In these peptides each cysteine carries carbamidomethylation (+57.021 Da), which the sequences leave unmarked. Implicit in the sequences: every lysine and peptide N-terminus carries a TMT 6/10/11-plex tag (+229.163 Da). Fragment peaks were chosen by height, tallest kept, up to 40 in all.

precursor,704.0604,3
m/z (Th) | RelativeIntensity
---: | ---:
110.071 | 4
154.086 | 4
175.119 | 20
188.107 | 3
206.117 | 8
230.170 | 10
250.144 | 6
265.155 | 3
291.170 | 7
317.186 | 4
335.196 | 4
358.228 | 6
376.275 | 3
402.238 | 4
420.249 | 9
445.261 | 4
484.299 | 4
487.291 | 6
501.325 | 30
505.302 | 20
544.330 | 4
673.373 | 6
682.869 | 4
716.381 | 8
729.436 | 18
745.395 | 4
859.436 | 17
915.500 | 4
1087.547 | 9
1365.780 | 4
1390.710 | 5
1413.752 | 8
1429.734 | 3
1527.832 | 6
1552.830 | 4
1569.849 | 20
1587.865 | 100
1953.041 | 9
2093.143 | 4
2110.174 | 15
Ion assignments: y1 175.12; y6 745.40; b8 1365.78; precursor 2110.17; tag ion 230.17
Match: TYKANTLDNQLTNR
Match confidence: 0.60
Other contenders: none in contention
Neutral mass: 2109.159 Da

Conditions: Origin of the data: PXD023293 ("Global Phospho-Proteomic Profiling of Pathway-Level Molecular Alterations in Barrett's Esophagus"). Sample origin: Homo sapiens. Experimental condition: material: esophageal biopsy; multiplexed: Barrett's esophagus, paired adjacent normal and non-Barrett's control biopsies. The protein sample was treated with trypsin for digestion. Mass spectrometer: Q Exactive HF-X. These are deconvoluted peaks, so an ion of higher charge, the precursor included, can appear at its 1+ m/z.